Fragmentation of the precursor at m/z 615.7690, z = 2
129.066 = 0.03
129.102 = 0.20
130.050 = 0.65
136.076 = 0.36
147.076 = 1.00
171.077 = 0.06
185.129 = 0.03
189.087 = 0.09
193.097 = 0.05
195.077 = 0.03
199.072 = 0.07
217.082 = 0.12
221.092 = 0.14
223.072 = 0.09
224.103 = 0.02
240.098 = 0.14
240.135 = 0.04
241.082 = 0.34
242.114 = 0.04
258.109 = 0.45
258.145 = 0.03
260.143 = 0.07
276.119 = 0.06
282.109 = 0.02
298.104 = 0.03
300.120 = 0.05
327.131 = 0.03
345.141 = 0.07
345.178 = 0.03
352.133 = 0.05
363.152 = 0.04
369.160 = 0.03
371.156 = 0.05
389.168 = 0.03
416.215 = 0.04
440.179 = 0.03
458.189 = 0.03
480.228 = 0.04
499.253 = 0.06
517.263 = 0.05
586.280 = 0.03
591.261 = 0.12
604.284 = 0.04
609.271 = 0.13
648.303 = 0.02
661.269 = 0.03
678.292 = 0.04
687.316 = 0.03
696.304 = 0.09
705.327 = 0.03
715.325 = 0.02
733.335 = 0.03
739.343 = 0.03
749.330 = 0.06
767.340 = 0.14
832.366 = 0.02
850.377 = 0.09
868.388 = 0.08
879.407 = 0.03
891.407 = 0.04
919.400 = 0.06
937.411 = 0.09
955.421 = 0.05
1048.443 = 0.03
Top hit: YGMKESATSEQ [confident]
PTMs: none | Elemental formula: C50H79N13O21S | Monoisotopic mass: 1229.5234 Da | Precursor mass error: +0.0 ppm | Organism: Caenorhabditis elegans | Specificity: one end was not made by the enzyme | Order not fixed by the main ion series: Y1-G2
Annotated peaks: {"y1-H2O": 129.066, "y1-NH3": 130.050, "imm. Y": 136.076, "y1": 147.076, "internal TS-H2O": 171.077, "internal TS": 189.087, "a2": 193.097, "internal ES-H2O": 199.072, "internal ES": 217.082, "b2": 221.092, "internal KE-H2O": 240.135, "y2-H2O": 258.109, "internal KE": 258.145, "internal MK": 260.143, "y2": 276.119, "y3-H2O": 345.141, "internal KES": 345.178, "b3": 352.133, "y3": 363.152, "internal ESAT": 389.168, "internal KESA": 416.215, "b4": 480.228, "b5-H2O": 591.261, "b5": 609.271, "b6-H2O": 678.292, "b6": 696.304, "a7": 739.343, "b7-H2O": 749.330, "b7": 767.340, "b8-H2O": 850.377, "b8": 868.388, "y8": 879.407, "b9-H2O": 937.411, "b9": 955.421}

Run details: Source organism: Caenorhabditis elegans. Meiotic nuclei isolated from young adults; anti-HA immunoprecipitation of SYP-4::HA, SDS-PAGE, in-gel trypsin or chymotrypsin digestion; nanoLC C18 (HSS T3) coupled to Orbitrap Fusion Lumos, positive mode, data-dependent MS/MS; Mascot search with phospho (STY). Sample conditions: strain: syp-4::ha(ie29); gfp::cosa-1(meIs8); genotype: HA-tagged SYP-4, GFP-tagged COSA-1; material: meiotic nuclei from germline; time: young adult (48 hours after L1); medium: peptone-enriched nematode growth medium with E. coli OP50; treatment: bait: anti-HA antibody (SYP-4::HA); extract: anti-HA immunoprecipitation, in-gel digestion. The peptides result from digestion with chymotrypsin.